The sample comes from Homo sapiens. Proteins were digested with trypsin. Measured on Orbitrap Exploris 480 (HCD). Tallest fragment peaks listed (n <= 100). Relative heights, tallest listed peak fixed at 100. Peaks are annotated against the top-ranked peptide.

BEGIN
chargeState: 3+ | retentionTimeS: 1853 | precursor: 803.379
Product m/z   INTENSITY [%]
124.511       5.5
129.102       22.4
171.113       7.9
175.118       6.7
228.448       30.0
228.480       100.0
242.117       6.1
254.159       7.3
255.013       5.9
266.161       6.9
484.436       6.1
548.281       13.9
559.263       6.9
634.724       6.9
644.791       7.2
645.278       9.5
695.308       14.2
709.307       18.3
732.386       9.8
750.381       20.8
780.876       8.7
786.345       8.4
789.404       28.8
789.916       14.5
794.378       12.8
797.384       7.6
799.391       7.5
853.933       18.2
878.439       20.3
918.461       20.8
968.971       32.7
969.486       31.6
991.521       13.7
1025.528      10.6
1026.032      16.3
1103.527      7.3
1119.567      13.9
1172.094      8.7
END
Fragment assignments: 175.118 is y(1) +R, 548.281 is y(4) +PEF, 750.381 is y(6) +TT, 878.439 is y(7) +Q, 991.521 is y(8) +L, 266.161 is b(2) +HK, 559.263 is b(9)++, 644.791 is b(11)++ +GN, 709.307 is b(12)++ +E, 1103.527 is y(9)-NH3, 695.308 is y(12)-NH3++, 797.384 is precursor-H2O+++
Match: HKVNEHEQDGNELQTTPEFR - 90%
Molecular formula: C101H154N32O37; Backbone bonds with an ion: 8 of 19; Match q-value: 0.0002; Protein: Protein CUSTOS (CUSTOS, Q96C57); Position in protein: 64-83; Precursor neutral mass: 2407.115 Da